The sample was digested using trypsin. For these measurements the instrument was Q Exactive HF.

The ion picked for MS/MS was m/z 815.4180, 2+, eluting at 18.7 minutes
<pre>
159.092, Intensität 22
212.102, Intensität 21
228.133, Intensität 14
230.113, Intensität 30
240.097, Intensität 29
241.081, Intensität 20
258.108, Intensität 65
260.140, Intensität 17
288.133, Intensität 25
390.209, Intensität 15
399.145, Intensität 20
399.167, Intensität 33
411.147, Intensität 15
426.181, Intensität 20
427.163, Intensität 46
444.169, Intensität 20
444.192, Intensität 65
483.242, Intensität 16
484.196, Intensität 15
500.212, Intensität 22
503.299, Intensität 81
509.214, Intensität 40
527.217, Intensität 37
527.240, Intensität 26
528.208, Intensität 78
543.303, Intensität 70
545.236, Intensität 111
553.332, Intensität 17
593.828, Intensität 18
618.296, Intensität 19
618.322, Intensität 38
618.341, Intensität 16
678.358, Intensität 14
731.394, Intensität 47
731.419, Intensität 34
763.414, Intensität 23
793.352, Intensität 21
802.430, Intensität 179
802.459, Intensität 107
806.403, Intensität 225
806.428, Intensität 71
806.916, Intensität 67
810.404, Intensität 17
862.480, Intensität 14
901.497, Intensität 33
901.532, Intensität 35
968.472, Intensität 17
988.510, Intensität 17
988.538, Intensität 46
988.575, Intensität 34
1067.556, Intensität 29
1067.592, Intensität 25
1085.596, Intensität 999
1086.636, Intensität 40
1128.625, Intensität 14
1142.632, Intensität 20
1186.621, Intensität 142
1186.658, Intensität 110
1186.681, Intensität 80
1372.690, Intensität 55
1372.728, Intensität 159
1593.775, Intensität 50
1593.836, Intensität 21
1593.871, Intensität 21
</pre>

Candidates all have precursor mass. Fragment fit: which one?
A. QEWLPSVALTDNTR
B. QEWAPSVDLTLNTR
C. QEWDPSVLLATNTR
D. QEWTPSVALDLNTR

Candidate D: QEWTPSVALDLNTR.

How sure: secure
Fragment assignments:
y3 +NTR 390.209
y4 +L 503.299
y5 +D 618.322
y6 +L 731.394
y7 +A 802.430
y8 +V 901.497
y9 +S 988.538
y10 +P 1085.596
y10++ 543.303
y11 +T 1186.658
y11++ 593.828
y12 +W 1372.728
b2 +QE 258.108
b3 +W 444.192
b4 +T 545.236
y10-H2O 1067.592
y12-NH3++ 678.358
b2-H2O 240.097
b2-NH3 241.081
b3-H2O 426.181
b3-NH3 427.163
b4-H2O 527.217
b4-NH3 528.208
a2 230.113
parent-H2O++ 806.403
parent-NH3++ 806.916
int. LN 228.133
int. WT-CO 260.140
int. WT 288.133
immonium W 159.092